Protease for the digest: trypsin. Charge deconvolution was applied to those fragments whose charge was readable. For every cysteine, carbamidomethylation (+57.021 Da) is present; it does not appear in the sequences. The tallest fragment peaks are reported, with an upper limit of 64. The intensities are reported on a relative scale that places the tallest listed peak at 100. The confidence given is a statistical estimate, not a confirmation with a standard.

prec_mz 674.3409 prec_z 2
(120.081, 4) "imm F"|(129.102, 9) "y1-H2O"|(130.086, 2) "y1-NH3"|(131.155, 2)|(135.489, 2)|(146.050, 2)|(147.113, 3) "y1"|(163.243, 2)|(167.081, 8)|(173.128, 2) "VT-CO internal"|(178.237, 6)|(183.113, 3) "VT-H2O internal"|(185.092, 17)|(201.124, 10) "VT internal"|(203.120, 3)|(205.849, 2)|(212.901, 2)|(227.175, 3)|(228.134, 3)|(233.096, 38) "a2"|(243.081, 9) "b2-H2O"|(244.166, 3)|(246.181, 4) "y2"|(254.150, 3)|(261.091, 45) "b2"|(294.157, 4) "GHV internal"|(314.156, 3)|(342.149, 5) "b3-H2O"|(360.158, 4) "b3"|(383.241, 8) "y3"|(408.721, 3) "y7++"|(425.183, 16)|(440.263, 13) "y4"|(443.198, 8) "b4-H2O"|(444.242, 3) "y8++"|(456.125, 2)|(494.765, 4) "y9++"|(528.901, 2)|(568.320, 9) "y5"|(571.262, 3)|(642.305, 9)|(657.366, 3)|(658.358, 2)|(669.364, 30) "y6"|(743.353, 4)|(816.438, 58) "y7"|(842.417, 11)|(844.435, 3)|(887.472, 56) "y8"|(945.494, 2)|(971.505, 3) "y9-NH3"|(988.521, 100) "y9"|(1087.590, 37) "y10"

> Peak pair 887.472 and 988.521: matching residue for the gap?
Measured gap 101.049 versus residue mass 101.048: a match to threonine (T).

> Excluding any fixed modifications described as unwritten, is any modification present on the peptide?
The answer is no.

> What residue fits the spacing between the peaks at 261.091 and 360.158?
Measured gap 99.067 versus residue mass 99.068: a match to valine (V).

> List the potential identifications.
EMVTAFTQGHVK, probability 99%